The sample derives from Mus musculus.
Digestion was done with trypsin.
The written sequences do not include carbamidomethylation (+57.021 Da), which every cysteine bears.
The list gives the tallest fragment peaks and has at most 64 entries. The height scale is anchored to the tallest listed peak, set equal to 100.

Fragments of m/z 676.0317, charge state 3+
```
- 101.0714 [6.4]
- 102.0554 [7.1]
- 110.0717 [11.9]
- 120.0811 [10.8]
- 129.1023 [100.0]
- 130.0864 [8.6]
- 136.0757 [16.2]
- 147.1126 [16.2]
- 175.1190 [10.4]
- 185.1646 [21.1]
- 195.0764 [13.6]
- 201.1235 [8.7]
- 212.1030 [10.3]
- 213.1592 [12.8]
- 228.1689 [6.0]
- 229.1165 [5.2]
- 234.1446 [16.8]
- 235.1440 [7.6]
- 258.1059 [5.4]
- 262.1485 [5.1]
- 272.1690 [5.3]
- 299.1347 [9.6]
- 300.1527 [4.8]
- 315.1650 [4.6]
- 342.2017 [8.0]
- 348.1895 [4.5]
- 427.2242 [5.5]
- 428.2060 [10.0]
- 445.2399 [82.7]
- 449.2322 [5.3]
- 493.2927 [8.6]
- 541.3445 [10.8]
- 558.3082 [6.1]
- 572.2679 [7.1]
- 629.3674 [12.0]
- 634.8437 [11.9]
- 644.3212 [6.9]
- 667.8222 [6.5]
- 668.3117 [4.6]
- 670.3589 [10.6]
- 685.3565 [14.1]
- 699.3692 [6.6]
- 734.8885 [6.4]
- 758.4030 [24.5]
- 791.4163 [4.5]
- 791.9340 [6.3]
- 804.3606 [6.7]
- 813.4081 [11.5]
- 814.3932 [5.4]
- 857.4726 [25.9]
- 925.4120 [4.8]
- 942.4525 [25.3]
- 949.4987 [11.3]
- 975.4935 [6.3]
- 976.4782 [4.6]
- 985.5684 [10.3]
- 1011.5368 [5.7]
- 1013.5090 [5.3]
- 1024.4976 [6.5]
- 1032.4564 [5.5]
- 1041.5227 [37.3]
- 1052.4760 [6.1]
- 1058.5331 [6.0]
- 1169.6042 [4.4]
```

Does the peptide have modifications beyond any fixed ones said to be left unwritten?
No.

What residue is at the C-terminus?
Lysine (K).

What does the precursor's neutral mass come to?
A neutral mass of 2025.073 Da follows from (m/z − 1.00728) × 3.

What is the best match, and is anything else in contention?
- KGEQELQEVKVEAIPNSK: 99%

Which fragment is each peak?
147.11 y1+, 234.14 y2+, 348.19 y3+, 445.24 y4+, 629.37 y6+, 758.40 y7+, 857.47 y8+, 985.57 y9+, 493.29 y9++, 949.50 y17++, 315.17 b3+, 572.27 b5+, 685.36 b6+, 813.41 b7+, 942.45 b8+, 1041.52 b9+, 1169.60 b10+, 634.84 b11++, 699.37 b12++, 734.89 b13++, 791.42 b14++, 129.10 y1-H2O+, 130.09 y1-NH3+, 427.22 y4-H2O+, 925.41 b8-NH3+, 1024.50 b9-NH3+, 670.36 p-NH3+++, 201.12 int. EV-CO, 212.10 int. PN, 228.17 int. VK, 229.12 int. EV, 258.11 int. EQ, 299.13 int. PNS, 300.15 int. VEA, 101.07 imm(Q), 102.06 imm(E)

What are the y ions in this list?
y1, y2, y3, y4, y6, y7, y8, y9 and y17.